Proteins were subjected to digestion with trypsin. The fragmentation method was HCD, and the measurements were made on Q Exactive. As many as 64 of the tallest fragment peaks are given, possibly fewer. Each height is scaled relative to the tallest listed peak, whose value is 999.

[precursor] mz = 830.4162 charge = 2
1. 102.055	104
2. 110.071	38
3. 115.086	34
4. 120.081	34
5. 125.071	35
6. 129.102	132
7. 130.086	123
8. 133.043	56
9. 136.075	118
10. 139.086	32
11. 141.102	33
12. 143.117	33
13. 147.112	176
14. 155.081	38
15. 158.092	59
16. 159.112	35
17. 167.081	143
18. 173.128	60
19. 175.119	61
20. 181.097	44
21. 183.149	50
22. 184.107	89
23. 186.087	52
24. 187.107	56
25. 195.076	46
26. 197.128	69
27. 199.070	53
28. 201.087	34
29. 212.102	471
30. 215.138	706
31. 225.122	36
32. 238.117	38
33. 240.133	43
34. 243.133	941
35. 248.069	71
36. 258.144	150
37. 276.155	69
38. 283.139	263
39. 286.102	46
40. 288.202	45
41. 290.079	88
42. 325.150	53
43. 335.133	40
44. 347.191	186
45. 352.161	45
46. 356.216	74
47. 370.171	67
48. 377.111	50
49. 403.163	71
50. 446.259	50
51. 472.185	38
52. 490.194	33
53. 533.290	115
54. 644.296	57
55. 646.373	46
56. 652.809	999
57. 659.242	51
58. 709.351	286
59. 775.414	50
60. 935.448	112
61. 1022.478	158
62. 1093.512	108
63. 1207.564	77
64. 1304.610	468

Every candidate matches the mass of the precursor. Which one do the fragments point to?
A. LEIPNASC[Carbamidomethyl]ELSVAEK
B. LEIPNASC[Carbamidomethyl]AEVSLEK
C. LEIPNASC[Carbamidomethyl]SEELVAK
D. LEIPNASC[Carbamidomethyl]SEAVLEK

Answer: A, LEIPNASC[Carbamidomethyl]ELSVAEK.

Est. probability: 0.99
Fragment annotation:
102.055  immonium E
129.102  y1-18
130.086  y1-17
133.043  immonium C(cam)
147.112  y1
158.092  internal-NA-28
159.112  internal-SV-28
184.107  internal-PN-28
186.087  internal-NA
187.107  internal-SV
201.087  internal-AE
212.102  internal-PN
215.138  a2
225.122  b2-18
243.133  b2
248.069  internal-SC[Carbamidomethyl]
258.144  y2-18
276.155  y2
283.139  internal-PNA
290.079  internal-C[Carbamidomethyl]E
347.191  y3
356.216  b3
370.171  internal-PNAS
377.111  internal-SC[Carbamidomethyl]E
403.163  internal-C[Carbamidomethyl]EL
446.259  y4
490.194  internal-SC[Carbamidomethyl]EL
533.290  y5
644.296  y12-17^2
646.373  y6
652.809  y12^2
659.242  internal-PNASC[Carbamidomethyl]E
709.351  y13^2
775.414  y7
935.448  y8
1022.478  y9
1093.512  y10
1207.564  y11
1304.610  y12